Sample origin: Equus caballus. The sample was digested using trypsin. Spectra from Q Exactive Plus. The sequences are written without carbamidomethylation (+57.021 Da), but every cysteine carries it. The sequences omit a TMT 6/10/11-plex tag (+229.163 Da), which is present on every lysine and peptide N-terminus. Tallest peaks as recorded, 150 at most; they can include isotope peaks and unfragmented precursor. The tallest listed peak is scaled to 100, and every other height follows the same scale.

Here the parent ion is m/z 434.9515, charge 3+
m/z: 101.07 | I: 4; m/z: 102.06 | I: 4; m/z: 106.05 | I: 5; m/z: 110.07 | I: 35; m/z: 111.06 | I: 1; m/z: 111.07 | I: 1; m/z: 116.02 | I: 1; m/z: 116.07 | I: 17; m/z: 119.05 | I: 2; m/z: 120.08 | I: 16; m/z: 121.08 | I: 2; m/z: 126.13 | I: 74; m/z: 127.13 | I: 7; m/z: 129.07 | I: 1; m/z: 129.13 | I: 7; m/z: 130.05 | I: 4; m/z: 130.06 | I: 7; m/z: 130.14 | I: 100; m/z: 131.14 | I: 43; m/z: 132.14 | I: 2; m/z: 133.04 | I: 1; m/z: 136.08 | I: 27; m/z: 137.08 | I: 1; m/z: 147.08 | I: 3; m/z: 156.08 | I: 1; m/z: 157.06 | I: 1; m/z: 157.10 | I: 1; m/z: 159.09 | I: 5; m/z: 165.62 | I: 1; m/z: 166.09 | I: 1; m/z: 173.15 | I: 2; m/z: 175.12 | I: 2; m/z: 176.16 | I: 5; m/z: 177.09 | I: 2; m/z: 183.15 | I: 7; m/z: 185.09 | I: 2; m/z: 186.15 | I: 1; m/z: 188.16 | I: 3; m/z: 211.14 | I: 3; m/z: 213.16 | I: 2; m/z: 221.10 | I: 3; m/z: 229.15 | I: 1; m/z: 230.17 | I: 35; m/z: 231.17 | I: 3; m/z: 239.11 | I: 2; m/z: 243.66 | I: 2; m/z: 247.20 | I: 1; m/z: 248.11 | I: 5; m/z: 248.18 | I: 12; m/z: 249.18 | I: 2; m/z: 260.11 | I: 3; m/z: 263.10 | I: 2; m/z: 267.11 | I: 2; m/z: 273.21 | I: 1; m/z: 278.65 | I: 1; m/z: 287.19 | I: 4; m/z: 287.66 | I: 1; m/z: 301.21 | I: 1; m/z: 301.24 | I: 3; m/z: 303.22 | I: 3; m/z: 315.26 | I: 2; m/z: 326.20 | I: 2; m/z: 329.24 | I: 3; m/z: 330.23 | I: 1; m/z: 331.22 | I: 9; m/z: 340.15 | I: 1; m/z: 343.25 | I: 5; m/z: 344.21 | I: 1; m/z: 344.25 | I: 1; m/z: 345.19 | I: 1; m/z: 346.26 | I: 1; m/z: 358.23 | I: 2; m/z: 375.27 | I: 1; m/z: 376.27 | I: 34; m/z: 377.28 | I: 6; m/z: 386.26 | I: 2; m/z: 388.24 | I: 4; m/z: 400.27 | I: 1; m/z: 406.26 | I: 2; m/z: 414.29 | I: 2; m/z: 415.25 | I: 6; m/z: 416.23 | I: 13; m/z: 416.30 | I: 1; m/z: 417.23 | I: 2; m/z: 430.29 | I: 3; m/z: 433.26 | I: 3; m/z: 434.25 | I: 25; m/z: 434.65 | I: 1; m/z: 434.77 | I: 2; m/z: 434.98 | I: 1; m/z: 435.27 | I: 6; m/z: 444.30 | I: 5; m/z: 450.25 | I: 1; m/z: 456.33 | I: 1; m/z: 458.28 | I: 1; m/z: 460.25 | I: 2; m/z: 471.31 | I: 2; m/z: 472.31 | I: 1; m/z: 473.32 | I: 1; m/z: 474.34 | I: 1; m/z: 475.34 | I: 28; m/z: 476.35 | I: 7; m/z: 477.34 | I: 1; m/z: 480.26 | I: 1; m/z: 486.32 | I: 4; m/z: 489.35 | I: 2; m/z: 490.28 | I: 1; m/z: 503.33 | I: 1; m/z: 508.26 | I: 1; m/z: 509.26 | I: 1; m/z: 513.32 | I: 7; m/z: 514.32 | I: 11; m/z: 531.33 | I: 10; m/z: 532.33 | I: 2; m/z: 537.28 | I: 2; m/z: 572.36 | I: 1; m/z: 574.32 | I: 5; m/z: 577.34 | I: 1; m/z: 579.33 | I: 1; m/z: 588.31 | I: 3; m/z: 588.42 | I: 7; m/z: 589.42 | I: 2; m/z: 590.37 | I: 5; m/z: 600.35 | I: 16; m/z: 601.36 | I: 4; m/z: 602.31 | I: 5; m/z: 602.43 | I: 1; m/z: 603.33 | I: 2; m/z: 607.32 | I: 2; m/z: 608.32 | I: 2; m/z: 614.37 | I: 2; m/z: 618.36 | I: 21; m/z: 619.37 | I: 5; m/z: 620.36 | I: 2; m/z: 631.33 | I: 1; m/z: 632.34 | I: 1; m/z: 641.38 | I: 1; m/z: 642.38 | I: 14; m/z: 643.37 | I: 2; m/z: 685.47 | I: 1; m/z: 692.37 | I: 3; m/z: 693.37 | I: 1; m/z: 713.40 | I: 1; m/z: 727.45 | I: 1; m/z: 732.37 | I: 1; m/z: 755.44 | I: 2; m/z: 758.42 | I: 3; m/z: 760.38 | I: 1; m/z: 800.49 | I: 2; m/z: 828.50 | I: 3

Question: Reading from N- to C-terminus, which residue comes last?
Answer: Lysine, symbol K.

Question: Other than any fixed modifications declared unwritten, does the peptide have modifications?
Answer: No modifications to list.

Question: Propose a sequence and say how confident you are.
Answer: TLSSPLVK
Reliability: 0.99

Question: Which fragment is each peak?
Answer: reporter ion = 130.14 | reporter ion = 126.13 | reporter ion = 131.14 | intact tag = 230.17 | y1 = 376.27 | y2 = 475.34 | b4 = 618.36 | b4-H2O = 600.35 | b3 = 531.33 | b1 = 331.22 | b3-H2O = 513.32 | reporter ion = 127.13 | reporter ion = 129.13 | y2 isotope = 476.35 | y3 = 588.42 | y1 isotope = 377.28 | b4 isotope = 619.37 | a4 = 590.37 | b2 = 444.30 | b4-H2O isotope = 601.36 | intact tag isotope = 231.17 | b6 = 828.50 | a1 = 303.22 | reporter ion isotope = 132.14 | b3 isotope = 532.33 | y3 isotope = 589.42 | a2 = 416.30 | y4 = 685.47 | a3 = 503.33

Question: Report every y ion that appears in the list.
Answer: y1, y2, y3 and y4.